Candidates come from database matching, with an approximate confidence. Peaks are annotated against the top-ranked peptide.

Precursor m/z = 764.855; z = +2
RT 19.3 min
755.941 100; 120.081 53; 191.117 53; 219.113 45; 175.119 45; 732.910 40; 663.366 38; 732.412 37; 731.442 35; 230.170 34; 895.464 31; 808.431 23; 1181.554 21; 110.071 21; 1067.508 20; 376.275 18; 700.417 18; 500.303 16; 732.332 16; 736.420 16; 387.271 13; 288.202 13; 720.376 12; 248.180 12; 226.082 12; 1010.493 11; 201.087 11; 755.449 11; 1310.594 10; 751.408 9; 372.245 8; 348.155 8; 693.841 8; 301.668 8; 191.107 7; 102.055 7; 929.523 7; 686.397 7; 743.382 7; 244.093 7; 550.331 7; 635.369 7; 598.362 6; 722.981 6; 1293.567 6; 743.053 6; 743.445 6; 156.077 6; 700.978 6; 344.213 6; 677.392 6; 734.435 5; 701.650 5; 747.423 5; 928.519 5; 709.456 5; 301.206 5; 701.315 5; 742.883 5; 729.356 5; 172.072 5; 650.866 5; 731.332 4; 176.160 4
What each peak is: immonium F 120.081, a2 191.117, b2 219.113, y1 175.119, y8 895.464, y7 808.431, y11 1181.554, y10 1067.508, y3 387.271, y2 288.202, y9 1010.493, y12 1310.594, y6 751.408, b3 348.155, immonium E 102.055, y4 550.331, y12-17 1293.567
Candidate peptides:
  FAENGDSGSNYVIR - 99%
Modified residues: none; Formula: C65H97N19O24; Intensity explained: 38%; Bond coverage: 11 of 13; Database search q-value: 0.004; Protein: Branched-chain amino acid ABC transporter substrate-binding protein (DQK91_04950, A0A6P1ZNW6); Location: 345-358; Organism: Oceanidesulfovibrio marinus; Order not fixed by the main ion series: F1-A2, S9-N10

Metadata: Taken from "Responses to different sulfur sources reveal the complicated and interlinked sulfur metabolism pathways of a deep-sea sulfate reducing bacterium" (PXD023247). Sampled organism(s): Oceanidesulfovibrio marinus. The sample: run type: fraction series; strain: CS1; material: cells. The proteins underwent trypsin digestion. Mass spectrometer: Q Exactive Plus. Fragmentation method: HCD.